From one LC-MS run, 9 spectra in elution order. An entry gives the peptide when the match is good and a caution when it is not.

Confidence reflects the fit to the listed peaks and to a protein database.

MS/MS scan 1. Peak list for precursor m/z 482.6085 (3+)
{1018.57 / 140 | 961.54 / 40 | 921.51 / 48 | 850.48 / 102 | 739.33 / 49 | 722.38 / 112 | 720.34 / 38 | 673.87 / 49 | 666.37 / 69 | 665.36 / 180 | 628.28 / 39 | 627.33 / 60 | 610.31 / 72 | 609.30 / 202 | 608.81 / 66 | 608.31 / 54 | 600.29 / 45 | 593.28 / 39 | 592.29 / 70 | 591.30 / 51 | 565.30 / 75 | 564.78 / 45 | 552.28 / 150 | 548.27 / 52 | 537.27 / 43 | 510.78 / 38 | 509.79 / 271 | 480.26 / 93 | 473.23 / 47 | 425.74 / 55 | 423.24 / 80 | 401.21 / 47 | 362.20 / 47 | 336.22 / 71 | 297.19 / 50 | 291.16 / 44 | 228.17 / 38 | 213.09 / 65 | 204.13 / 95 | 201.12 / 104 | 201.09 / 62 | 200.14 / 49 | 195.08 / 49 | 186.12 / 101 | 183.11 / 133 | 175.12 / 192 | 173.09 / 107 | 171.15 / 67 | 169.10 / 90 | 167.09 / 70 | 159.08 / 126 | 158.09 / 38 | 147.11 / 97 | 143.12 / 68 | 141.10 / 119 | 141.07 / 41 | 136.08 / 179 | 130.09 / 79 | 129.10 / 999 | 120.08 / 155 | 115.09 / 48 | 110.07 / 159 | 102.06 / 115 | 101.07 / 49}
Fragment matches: 175.12 (y1 +R), 423.24 (y3 +TF), 609.30 (y4 +E[+57.0215]), 722.38 (y5 +I), 850.48 (y6 +K), 425.74 (y6++), 921.51 (y7 +A), 1018.57 (y8 +P), 509.79 (y8++), 673.87 (y11++ +KAE), 228.17 (b2 +VK), 158.09 (y1-NH3), 591.30 (y4-H2O), 565.30 (y9-H2O++), 665.36 (y11-NH3++), 141.10 (b3-H2O++), 297.19 (internal-PAK), 102.06 (imm E), 120.08 (imm F)
Call: VKAEPAKIE[+57.0215]TFR, probability 45%; alternatively VKAEPAK[+57.0215]IETFR, probability 25%; alternatively anything else, probability 30%
Neutral mass: 1444.804 Da

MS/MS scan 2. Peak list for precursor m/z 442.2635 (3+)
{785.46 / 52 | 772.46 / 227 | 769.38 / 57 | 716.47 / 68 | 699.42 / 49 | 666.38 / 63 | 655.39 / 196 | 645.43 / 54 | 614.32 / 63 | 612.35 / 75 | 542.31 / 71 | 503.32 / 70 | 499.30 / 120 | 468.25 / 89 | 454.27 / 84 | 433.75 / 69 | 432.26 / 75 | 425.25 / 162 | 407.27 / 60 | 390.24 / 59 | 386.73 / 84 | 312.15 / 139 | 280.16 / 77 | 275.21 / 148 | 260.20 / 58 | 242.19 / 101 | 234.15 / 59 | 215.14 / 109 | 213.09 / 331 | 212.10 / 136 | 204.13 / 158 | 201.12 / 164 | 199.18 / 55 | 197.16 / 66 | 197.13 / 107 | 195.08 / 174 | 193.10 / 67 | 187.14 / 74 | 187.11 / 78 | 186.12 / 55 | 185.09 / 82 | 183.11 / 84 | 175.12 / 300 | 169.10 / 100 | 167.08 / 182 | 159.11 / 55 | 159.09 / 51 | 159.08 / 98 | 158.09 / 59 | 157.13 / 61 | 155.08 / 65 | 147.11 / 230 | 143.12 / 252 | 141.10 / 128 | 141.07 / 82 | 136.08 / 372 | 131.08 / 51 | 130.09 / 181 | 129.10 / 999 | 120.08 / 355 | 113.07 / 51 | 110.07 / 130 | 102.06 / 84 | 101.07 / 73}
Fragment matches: 147.11 (y1 +K), 275.21 (y2 +K), 772.46 (y6), 386.73 (y6++), 542.31 (y9++ +PDV), 242.19 (b2 +KL), 454.27 (b4 +PD), 129.10 (y1-H2O), 130.09 (y1-NH3)
Call: KLPDVPE[+57.0215]TLKK, probability 35%; alternatively anything else, probability 65%
Neutral mass: 1323.769 Da

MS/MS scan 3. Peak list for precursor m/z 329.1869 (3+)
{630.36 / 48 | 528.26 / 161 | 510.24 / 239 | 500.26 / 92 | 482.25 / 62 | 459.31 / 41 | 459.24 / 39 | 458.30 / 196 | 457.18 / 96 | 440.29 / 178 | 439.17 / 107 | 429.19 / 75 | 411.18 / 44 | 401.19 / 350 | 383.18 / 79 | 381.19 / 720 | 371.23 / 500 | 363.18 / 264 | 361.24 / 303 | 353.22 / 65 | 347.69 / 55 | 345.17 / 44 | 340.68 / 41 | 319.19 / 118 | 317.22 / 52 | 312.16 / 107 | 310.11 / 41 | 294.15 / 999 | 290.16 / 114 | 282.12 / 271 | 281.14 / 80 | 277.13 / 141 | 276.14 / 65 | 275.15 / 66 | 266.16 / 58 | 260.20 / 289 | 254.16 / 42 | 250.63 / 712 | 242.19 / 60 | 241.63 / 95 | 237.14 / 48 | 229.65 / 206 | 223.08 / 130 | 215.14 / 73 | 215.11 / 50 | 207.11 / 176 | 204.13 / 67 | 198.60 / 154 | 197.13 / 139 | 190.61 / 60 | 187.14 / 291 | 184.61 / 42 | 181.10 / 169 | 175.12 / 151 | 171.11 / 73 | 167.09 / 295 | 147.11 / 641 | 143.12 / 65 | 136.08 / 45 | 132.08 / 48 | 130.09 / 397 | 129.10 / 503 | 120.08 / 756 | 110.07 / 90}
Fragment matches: 147.11 (y1 +K), 260.20 (y2 +L), 361.24 (y3 +T), 458.30 (y4 +P), 229.65 (y4++), 294.15 (b2 +[+57.0215]-VH), 381.19 (b3 +S), 528.26 (b4 +F), 130.09 (y1-NH3), 242.19 (y2-H2O), 440.29 (y4-H2O), 276.14 (b2-H2O), 363.18 (b3-H2O), 510.24 (b4-H2O), 129.10 (a1), 266.16 (a2), 500.26 (a4), 187.14 (internal-TL-CO), 197.13 (internal-TL-H2O), 215.14 (internal-TL), 110.07 (imm H), 120.08 (imm F)
Call: [+57.0215]-VHSFPTLK, probability 40%; alternatively VH[+57.0215]SFPTLK, probability 35%; alternatively anything else, probability 25%
Neutral mass: 984.539 Da

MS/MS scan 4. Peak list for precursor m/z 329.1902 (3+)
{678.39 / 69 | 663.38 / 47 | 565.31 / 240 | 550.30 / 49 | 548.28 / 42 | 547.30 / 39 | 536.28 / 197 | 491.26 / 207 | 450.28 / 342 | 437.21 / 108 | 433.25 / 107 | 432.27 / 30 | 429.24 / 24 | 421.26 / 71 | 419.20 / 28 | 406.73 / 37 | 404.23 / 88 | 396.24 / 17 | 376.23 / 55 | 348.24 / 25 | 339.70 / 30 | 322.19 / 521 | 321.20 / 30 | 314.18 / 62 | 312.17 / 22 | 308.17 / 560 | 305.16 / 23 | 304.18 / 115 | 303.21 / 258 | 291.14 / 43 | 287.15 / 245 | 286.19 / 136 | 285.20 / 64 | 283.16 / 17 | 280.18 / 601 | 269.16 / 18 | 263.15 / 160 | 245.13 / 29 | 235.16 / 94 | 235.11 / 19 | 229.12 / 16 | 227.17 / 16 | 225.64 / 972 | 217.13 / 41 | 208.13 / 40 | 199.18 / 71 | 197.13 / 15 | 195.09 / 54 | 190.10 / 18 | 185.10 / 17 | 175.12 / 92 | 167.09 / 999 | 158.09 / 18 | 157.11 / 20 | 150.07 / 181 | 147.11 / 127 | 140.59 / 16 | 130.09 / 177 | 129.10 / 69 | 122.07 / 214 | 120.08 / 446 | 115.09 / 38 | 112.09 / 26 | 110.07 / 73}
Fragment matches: 147.11 (y1 +K), 303.21 (y2 +R), 450.28 (y3 +F), 225.64 (y3++), 565.31 (y4 +D), 283.16 (y4++), 678.39 (y5 +L), 339.70 (y5++), 396.24 (y6++ +L), 195.09 (b2 +GH), 308.17 (b3 +L), 421.26 (b4 +L), 536.28 (b5 +D), 129.10 (y1-H2O), 130.09 (y1-NH3), 285.20 (y2-H2O), 286.19 (y2-NH3), 432.27 (y3-H2O), 433.25 (y3-NH3), 217.13 (y3-NH3++), 547.30 (y4-H2O), 548.28 (y4-NH3), 167.09 (a2), 280.18 (a3), 199.18 (internal-LL-CO), 227.17 (internal-LL), 229.12 (internal-LD), 304.18 (internal-FR), 419.20 (internal-DFR), 110.07 (imm H), 112.09 (imm R-NH3), 120.08 (imm F)
Call: GHLLDFRK, probability 99%
Theoretical neutral mass: 984.5505 Da; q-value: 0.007; Organism: Equus caballus; Neutral mass: 984.549 Da; Cleavage: one end was not made by the enzyme

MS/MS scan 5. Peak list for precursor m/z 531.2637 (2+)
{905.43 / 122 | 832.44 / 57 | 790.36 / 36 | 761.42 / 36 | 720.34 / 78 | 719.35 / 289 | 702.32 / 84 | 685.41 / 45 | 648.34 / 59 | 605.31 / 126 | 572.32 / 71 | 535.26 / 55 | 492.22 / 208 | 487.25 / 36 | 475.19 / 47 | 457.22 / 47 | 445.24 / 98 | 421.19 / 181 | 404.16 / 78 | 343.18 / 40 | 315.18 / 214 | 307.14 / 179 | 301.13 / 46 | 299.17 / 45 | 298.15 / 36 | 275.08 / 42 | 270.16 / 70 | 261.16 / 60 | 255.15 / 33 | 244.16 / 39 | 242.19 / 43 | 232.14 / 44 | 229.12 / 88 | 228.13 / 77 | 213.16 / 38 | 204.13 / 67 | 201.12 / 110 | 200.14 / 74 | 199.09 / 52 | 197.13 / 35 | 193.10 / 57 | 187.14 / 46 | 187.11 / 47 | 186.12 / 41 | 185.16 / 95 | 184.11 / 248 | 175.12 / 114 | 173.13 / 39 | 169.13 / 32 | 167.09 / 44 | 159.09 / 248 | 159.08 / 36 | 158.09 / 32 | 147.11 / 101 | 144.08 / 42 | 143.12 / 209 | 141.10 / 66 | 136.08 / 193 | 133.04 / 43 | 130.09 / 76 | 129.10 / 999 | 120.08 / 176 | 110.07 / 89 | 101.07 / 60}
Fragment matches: 147.11 (y1 +K), 307.14 (y2 +C[+57.0215]), 421.19 (y3 +N), 492.22 (y4 +A), 605.31 (y5 +L), 719.35 (y6 +N), 905.43 (y7 +W), 343.18 (b2 +[+57.0215]-VW), 457.22 (b3 +N), 130.09 (y1-NH3), 404.16 (y3-NH3), 475.19 (y4-NH3), 702.32 (y6-NH3), 129.10 (a1), 315.18 (a2), 200.14 (internal-NL-CO), 228.13 (internal-NL), 275.08 (internal-NC[+57.0215]), 299.17 (internal-NLA), 301.13 (internal-WN), 133.04 (imm C(cam)), 159.09 (imm W)
Call: [+57.0215]-VWNLANC[+57.0215]K, probability 90%
Theoretical neutral mass: 1060.5124 Da; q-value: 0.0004; Neutral mass: 1060.513 Da

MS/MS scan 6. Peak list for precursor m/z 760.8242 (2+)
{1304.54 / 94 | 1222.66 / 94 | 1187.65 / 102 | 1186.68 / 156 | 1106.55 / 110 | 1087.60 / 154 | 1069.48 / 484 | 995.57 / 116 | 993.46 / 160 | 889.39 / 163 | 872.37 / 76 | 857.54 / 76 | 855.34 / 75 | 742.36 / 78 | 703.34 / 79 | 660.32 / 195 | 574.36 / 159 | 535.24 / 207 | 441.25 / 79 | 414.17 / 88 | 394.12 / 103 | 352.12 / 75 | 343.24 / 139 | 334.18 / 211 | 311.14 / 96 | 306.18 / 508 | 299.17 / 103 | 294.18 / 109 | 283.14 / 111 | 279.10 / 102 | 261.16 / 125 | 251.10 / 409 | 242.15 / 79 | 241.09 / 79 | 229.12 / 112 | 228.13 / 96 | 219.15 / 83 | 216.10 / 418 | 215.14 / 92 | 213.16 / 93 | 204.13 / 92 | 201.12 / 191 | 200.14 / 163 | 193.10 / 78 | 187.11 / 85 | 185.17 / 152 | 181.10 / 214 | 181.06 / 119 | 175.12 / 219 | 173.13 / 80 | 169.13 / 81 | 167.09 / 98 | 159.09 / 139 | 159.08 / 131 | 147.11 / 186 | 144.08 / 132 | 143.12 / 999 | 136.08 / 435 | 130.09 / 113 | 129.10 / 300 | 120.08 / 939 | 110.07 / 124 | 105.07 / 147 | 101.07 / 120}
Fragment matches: 147.11 (y1 +K), 294.18 (y2 +F), 441.25 (y3 +F), 703.34 (y5 +FD), 1304.54 (y12), 216.10 (b2 +SQ), 129.10 (y1-H2O), 130.09 (y1-NH3), 872.37 (y7-NH3), 101.07 (imm Q), 120.08 (imm F)
Call: SQAGDDGDAFDFFK selected as M+1, probability 85%; alternatively anything else, probability 15%
Theoretical neutral mass: 1518.6263 Da; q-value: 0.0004; Organism: Equus caballus; Neutral mass: 1519.634 Da (M+1 peak)

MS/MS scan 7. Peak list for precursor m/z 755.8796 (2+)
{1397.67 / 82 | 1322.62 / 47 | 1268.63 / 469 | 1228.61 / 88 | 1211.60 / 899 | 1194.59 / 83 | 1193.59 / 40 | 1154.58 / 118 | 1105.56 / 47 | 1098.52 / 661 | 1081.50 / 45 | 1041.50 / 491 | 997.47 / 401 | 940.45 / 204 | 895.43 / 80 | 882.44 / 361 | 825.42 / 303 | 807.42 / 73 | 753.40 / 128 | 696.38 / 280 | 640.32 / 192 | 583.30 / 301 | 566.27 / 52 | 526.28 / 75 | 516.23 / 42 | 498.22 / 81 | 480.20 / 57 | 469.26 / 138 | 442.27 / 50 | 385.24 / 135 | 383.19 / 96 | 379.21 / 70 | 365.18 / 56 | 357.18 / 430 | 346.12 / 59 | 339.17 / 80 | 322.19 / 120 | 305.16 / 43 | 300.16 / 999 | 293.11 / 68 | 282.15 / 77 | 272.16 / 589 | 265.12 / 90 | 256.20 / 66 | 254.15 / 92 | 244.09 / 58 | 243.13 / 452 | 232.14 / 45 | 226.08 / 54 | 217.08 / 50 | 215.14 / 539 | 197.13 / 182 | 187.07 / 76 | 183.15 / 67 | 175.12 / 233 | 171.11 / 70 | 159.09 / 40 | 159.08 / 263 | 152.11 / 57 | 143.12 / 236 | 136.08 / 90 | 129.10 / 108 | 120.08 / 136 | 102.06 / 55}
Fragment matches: 175.12 (y1 +R), 322.19 (y2 +F), 469.26 (y3 +F), 583.30 (y4 +N), 696.38 (y5 +I), 825.42 (y6 +E), 940.45 (y7 +D), 1041.50 (y8 +T), 1154.58 (y9 +L), 1211.60 (y10 +G), 1397.67 (y11 +E[+57.0215]), 300.16 (b2 +LE[+57.0215]), 357.18 (b3 +G), 305.16 (y2-NH3), 566.27 (y4-NH3), 807.42 (y6-H2O), 1193.59 (y10-H2O), 282.15 (b2-H2O), 339.17 (b3-H2O), 272.16 (a2), 143.12 (internal-GL-CO), 171.11 (internal-GL), 197.13 (internal-LT-H2O), 215.14 (internal-LT), 217.08 (internal-TD), 226.08 (internal-E[+57.0215]G-H2O), 243.13 (internal-EI), 244.09 (internal-E[+57.0215]G), 346.12 (internal-TDE), 102.06 (imm E), 120.08 (imm F)
Call: LE[+57.0215]GLTDEINFFR, probability 35%; alternatively [+57.0215]-LEGLTDEINFFR, probability 20%; alternatively LEGLTD[+57.0215]EINFFR, probability 15%; alternatively anything else, probability 30%
Neutral mass: 1509.745 Da

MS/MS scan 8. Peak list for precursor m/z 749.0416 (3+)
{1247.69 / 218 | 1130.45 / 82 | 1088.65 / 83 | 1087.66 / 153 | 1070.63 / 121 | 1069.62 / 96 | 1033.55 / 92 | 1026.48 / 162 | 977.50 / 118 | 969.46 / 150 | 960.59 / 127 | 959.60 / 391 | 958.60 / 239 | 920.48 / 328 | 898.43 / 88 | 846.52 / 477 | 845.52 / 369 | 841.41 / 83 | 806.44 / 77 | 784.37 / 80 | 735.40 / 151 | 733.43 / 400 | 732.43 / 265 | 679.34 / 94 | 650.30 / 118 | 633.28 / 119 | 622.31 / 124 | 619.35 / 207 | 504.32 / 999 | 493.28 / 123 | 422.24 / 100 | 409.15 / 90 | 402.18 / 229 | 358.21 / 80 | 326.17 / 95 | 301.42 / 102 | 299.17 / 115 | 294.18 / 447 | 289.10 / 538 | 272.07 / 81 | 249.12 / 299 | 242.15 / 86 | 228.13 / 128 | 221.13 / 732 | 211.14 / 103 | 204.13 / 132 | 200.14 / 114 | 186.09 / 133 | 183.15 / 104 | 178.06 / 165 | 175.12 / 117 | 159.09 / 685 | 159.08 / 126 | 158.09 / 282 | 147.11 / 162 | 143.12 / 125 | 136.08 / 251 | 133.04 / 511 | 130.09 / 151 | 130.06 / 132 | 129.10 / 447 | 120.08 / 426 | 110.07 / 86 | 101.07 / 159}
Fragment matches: 147.11 (y1 +K), 422.24 (y3 +FQ), 493.28 (y4 +A), 622.31 (y5 +E), 735.40 (y6 +L), 806.44 (y7 +A), 920.48 (y8 +N), 186.09 (b2 +[+57.0215]-GA), 898.43 (b9), 969.46 (b10 +A), 1026.48 (b11 +G), 129.10 (y1-H2O), 130.09 (y1-NH3), 158.09 (a2), 228.13 (internal-VAG), 299.17 (internal-INA), 101.07 (imm Q), 120.08 (imm F), 159.09 (imm W)
Call: [+57.0215]-GATDDKGPVAGWINALEAFQK, probability 70%; alternatively anything else, probability 30%
Neutral mass: 2244.103 Da

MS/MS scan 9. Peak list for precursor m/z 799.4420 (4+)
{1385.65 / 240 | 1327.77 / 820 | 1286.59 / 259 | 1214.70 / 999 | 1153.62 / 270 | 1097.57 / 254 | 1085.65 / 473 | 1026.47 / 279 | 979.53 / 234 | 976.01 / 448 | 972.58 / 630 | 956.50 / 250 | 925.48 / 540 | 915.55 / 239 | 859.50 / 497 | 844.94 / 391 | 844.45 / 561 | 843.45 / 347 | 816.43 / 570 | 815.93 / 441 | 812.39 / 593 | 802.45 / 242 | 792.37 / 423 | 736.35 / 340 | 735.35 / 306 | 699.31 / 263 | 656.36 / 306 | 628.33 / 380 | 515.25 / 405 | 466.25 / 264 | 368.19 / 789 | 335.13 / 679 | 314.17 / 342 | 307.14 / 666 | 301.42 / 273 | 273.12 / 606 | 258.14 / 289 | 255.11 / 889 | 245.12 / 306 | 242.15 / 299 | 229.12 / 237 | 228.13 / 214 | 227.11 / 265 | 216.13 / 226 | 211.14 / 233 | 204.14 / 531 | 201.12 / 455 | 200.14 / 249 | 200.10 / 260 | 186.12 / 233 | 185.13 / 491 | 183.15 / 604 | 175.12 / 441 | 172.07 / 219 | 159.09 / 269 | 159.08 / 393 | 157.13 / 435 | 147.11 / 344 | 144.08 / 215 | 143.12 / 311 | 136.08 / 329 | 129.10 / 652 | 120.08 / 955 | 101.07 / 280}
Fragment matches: 147.11 (y1 +K), 735.35 (y6), 815.93 (y14++), 185.13 (b2 +AL), 314.17 (b3 +E), 1097.57 (b10), 129.10 (y1-H2O), 157.13 (a2), 101.07 (imm Q)
Call: ALEVAQTVID[+57.0215]ILQLPISKEELVEETQTK, probability 10%; alternatively ALEVAQTVIDILQLPISKEELVE[+57.0215]ETQTK, probability 10%; alternatively ALEVAQTVIDILQLPISKEELVEE[+57.0215]TQTK, probability 10%; alternatively anything else, probability 70%
Neutral mass: 3193.739 Da

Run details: Biological source: Equus caballus. Recorded for this sample: material: embryo (conceptus). The proteins were cleaved with trypsin. Instrument used: Q Exactive HF. Fragmentation used: HCD.